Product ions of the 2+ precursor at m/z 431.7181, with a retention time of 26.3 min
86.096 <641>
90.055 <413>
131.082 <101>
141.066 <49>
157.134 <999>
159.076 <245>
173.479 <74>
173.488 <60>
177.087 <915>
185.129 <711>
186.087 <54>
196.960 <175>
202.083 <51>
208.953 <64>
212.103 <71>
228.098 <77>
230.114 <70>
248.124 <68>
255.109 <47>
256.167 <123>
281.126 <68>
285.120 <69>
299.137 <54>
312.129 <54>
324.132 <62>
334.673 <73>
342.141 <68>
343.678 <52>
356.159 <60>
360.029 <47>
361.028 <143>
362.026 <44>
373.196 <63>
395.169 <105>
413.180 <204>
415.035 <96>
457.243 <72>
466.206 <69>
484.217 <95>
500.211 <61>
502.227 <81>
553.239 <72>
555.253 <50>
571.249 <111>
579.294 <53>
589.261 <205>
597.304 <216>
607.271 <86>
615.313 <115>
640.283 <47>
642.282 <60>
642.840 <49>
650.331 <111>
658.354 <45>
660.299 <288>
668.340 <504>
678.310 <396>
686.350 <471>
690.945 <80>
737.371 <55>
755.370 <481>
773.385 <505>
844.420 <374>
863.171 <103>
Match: ALAGGSGTASA, confident, 99%
Modifications: none; Mass error: +2.8 ppm; Backbone bonds with an ion: 6 of 10; Source protein: Transmembrane protein 59 (TMEM59, Q9BXS4); Location: 25-35; Taxon: Homo sapiens; Observed mass: 861.422 Da
Ion assignments:
86.096,Imm-L/I
90.055,y1
157.134,a2
159.076,y2-18
177.087,y2
185.129,b2
186.087,int. AGG
202.083,int. GGS
230.114,y3-18
248.124,y3
256.167,b3
457.243,b6
589.261,y8-18
597.304,b8-18
607.271,y8
615.313,b8
658.354,a9
660.299,y9-18
668.340,b9-18
678.310,y9
686.350,b9
755.370,b10-18
773.385,b10

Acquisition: Origin (species): Homo sapiens. Sample details: run type: fraction series; strain: SK-N-MC expressing HLA-A*02:01; material: cells; health: Ewing sarcoma; treatment: untreated; extract: HLA class I peptides (bb7.2 immunoprecipitation); fraction: 7. Keep in mind that nobody digested this sample with a protease before measuring it. For these measurements the instrument was Orbitrap Fusion.